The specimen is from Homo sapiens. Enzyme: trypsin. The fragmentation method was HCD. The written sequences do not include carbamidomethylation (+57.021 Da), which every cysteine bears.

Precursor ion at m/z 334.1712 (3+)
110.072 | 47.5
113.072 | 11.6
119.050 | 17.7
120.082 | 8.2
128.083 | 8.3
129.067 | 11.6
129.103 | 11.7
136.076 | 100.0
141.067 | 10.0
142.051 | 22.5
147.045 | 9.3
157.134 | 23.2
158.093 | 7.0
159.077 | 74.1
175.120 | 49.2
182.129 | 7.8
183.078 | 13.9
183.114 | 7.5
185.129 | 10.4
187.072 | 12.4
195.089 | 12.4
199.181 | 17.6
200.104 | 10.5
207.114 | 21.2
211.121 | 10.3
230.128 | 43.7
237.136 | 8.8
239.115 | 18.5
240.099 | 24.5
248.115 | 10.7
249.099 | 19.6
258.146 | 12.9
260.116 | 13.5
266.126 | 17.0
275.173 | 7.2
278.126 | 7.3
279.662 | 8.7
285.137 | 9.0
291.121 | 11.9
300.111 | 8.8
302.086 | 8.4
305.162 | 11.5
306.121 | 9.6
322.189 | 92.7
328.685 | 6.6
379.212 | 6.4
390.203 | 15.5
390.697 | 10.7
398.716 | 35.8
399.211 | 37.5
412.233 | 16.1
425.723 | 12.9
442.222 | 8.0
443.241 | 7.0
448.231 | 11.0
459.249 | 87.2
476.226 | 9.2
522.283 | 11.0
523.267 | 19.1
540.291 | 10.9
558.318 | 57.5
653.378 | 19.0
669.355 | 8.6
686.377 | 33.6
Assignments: 175.120 = y1, 322.189 = y2, 459.249 = y3, 230.128 = y3++, 558.318 = y4, 279.662 = y4++, 686.377 = y5, 443.241 = y7++, 187.072 = b2, 158.093 = y1-NH3, 305.162 = y2-NH3, 442.222 = y3-NH3, 669.355 = y5-NH3, 399.211 = y6-NH3++, 159.077 = a2, 200.104 = internal AQ, 237.136 = internal VH, 285.137 = internal HF, 110.072 = immonium H, 120.082 = immonium F
Possible identities: {"N[Deamidated]AQQVHFR": "98%"}
Modifications: deamidation on N1 | Molecular formula: C43H65N15O13 | Mass error: +3.1 ppm | Explained intensity: 48% | Protein: Transcription factor E4F1 (E4F1, Q66K89) | Observed mass: 999.492 Da | Order not fixed by the main ion series: none